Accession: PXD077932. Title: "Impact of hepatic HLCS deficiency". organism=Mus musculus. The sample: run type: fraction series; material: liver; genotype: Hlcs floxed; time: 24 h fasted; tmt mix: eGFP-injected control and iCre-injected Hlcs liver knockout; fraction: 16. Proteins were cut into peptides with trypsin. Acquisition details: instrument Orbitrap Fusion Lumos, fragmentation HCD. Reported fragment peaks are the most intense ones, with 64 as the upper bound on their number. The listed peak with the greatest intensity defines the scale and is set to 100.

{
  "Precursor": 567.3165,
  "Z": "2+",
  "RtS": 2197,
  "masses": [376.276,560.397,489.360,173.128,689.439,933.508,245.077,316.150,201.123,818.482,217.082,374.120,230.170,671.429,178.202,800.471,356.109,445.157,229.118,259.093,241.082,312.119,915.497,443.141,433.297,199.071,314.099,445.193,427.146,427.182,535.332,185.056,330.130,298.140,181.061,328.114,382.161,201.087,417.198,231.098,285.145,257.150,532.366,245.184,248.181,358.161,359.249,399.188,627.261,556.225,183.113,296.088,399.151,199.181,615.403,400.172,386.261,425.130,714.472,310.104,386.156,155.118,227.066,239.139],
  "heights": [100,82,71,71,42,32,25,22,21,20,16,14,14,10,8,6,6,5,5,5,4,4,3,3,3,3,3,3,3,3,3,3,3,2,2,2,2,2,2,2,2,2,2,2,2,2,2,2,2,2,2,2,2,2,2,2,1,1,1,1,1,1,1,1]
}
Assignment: SLDEEAIK(+229.16) (almost certain)
Modifications: a TMT 6/10/11-plex tag on K8
Elemental formula: C46[13C]4H85N10[15N]O18
Calculated monoisotopic mass: 1132.6179 Da
Marked peaks: 173.13 -> a2, 183.11 -> b2-H2O, 201.09 -> int(EA), 201.12 -> b2, 217.08 -> int(DE-CO), 227.07 -> int(DE-H2O), 229.12 -> int(LD), 230.17 -> tag ion, 231.10 -> int(EE-CO), 241.08 -> int(EE-H2O), 245.08 -> int(DE), 259.09 -> int(EE), 298.14 -> b3-H2O, 312.12 -> int(EEA-H2O), 316.15 -> b3, 330.13 -> int(EEA), 356.11 -> int(DEE-H2O), 358.16 -> int(LDE), 359.25 -> y1-NH3, 374.12 -> int(DEE), 376.28 -> y1, 417.20 -> a4, 427.18 -> b4-H2O, 445.16 -> int(DEEA), 445.19 -> b4, 489.36 -> y2, 556.23 -> b5-H2O, 560.40 -> y3, 627.26 -> b6-H2O, 671.43 -> y4-H2O, 689.44 -> y4, 800.47 -> y5-H2O, 818.48 -> y5, 915.50 -> y6-H2O, 933.51 -> y6